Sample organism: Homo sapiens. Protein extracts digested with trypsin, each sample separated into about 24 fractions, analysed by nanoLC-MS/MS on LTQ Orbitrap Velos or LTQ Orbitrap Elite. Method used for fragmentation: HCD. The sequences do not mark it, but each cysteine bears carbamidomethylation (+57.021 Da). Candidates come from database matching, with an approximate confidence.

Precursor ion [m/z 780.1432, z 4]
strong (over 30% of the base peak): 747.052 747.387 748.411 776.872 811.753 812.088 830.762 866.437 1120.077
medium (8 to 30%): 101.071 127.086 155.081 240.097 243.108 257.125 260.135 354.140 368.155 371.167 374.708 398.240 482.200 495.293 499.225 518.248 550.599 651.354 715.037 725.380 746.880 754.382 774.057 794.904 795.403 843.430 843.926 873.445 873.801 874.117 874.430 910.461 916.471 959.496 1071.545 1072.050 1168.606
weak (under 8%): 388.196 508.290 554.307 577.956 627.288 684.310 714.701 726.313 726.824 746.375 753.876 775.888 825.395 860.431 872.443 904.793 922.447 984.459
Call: GGQQQQGPPPPQGKPQGPPQQGGHPPPPQGR selected as M+1 [90%]
Monoisotopic mass: 3115.5449 Da; Intensity explained: 74%; Protein match: Salivary acidic proline-rich phosphoprotein 1/2 (PRH1, P02810); Residues: 77-107; Organism: Homo sapiens; Order not shown by the fragments: G1-Q3, P11-K14, P15-Q16, P18-H24, P27-R31
Marked peaks: y24 3+ iso1 = 812.088 | y7 = 748.411 | y22 3+ iso1 = 747.387 | y24 3+ = 811.753 | y25 3+ = 830.762 | y17 2+ = 866.437 | y22 3+ = 747.052 | y22 2+ = 1120.077 | y7 2+ = 374.708 | y23 2+ = 1168.606 | b3 = 243.108 | b4 = 371.167 | y21 2+ iso1 = 1072.050 | y6 = 651.354 | int GP = 155.081 | b5 = 499.225 | int QQ = 257.125 | y21 2+ = 1071.545 | b5-NH3 = 482.200 | int GP-CO = 127.086 | y21 3+ iso1 = 715.037 | Q immonium = 101.071 | b18-NH3 2+ = 874.430 | y14 2+ = 725.380 | y15 2+ iso1 = 754.382 | y26 3+ = 873.445 | b4-NH3 = 354.140 | int PPQGK = 508.290 | b17-H2O 2+ = 825.395 | b6 = 627.288 | y21 3+ = 714.701 | b19-H2O 2+ = 922.447 | y15 2+ = 753.876 | b7 = 684.310 | y17 3+ = 577.956 | y5 = 554.307